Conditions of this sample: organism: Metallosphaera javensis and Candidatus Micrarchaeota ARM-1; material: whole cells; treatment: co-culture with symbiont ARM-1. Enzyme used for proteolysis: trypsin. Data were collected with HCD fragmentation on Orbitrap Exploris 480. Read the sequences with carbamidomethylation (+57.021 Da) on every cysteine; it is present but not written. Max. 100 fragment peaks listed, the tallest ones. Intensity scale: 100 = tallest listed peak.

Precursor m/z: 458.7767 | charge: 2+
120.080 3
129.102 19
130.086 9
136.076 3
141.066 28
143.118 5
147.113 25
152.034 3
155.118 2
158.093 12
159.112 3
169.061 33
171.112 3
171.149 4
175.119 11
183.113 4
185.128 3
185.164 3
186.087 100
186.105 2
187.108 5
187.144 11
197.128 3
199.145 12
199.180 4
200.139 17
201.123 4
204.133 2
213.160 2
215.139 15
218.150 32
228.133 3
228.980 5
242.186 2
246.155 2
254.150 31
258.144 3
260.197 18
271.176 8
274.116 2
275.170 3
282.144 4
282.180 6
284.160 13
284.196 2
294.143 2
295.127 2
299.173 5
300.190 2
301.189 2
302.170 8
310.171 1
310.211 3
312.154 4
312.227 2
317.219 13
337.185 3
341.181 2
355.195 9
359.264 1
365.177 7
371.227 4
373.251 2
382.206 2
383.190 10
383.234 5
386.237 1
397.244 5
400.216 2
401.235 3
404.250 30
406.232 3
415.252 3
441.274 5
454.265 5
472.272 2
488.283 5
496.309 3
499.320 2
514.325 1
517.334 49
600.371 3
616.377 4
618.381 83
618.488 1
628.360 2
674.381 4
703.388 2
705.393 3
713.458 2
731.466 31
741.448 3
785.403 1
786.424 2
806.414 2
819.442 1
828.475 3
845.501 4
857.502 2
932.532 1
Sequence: ANITLSVAK
Estimated confidence: high
Chemical formula: C40H73N11O13; Precursor error: -0.1 ppm; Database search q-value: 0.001; Order taken from the database: none
Peak annotations:
b2: 186.087
y6: 618.381
y5: 517.334
b2-17: 169.061
y2: 218.150
y7: 731.466
y4: 404.250
y1: 147.113
y1-18: 129.102
y2-18: 200.139
int. IT: 215.139
y3: 317.219
int. TLS-18: 284.160
a2: 158.093
int. IT-28: 187.144
b4-17: 383.190
y1-17: 130.086
a3: 271.176
int. TLS: 302.170
int. VA-28: 143.118
b3: 299.173
int. SV: 187.108
y2-17: 201.123
int. LSVA: 371.227
y8: 845.501
b3-17: 282.144
y8-17: 828.475
int. NI: 228.133
int. IT-18: 197.128
int. VA: 171.112
int. SVA: 258.144
int. SV-28: 159.112
int. ITLS: 415.252
y6-18: 600.371
y3-17: 300.190
y5-18: 499.320
b4-18: 382.206
b4: 400.216
y7-18: 713.458
y4-18: 386.237